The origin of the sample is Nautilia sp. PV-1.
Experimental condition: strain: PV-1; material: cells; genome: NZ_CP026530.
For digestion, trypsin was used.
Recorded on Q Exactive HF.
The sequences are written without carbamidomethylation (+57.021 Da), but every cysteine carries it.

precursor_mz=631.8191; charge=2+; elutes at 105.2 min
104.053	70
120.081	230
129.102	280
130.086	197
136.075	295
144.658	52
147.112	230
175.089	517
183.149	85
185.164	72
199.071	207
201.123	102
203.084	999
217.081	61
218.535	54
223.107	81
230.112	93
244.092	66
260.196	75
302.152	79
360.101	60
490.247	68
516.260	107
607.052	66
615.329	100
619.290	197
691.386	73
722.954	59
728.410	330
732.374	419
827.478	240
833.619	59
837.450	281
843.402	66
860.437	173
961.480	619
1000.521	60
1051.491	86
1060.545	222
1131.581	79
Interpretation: MAVTQIEDDLK
Reliability: 99%
Molecular formula: C53H91N13O20S | Calculated monoisotopic mass: 1261.6224 Da | Precursor neutral mass: 1261.624 Da
Marked peaks: y(1) = 147.112, y(2) = 260.196, y(4) = 490.247, y(5) = 619.290, y(6) = 732.374, y(7) = 860.437, y(8) = 961.480, y(9) = 1060.545, y(10) = 1131.581, b(2) = 203.084, b(3) = 302.152, y(1)-H2O = 129.102, y(1)-NH3 = 130.086, y(7)-NH3 = 843.402, a(2) = 175.089, internal VT = 201.123, internal TQ = 230.112, internal EDD = 360.101, imm. M = 104.053